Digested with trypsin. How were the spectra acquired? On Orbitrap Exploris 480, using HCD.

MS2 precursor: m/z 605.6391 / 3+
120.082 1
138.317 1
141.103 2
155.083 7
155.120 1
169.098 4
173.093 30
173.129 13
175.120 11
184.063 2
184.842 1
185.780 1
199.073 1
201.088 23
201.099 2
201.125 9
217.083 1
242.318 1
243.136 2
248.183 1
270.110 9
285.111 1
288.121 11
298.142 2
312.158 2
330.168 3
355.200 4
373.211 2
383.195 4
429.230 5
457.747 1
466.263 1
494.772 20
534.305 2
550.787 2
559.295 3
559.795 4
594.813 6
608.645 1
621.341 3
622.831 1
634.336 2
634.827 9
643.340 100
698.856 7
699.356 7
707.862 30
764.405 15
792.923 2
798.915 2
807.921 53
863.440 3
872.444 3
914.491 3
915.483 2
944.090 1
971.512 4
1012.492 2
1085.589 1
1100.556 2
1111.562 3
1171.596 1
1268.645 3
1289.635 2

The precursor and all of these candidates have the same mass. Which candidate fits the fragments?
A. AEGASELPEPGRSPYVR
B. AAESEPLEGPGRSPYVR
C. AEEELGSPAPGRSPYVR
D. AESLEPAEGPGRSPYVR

Select D (AESLEPAEGPGRSPYVR).

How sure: near certain
Fragment matches: 141.103 = internal PA-28, 155.083 = internal GP, 169.098 = internal PA, 173.093 = a2, 173.129 = internal SL-28, 175.120 = y1, 199.073 = internal ES-18, 201.088 = b2, 201.125 = internal SL, 217.083 = internal ES, 243.136 = internal LE, 270.110 = b3-18, 288.121 = b3, 298.142 = internal EPA, 312.158 = internal ESL-18, 330.168 = internal ESL, 383.195 = b4-18, 457.747 = y8-17(2+), 466.263 = y8(2+), 494.772 = y9(2+), 534.305 = y4, 550.787 = y10-17(2+), 559.295 = y10(2+), 559.795 = y10(2+) M+1, 594.813 = y11(2+), 621.341 = y5, 634.336 = y12-18(2+), 634.827 = y12-17(2+), 643.340 = y12(2+), 698.856 = y13-18(2+), 699.356 = y13-18(2+) M+1, 707.862 = y13(2+), 764.405 = y14(2+), 798.915 = y15-18(2+), 807.921 = y15(2+), 863.440 = y16-18(2+), 872.444 = y16(2+), 914.491 = y8-17, 971.512 = y9-17, 1100.556 = y10-17, 1171.596 = y11-17, 1268.645 = y12-17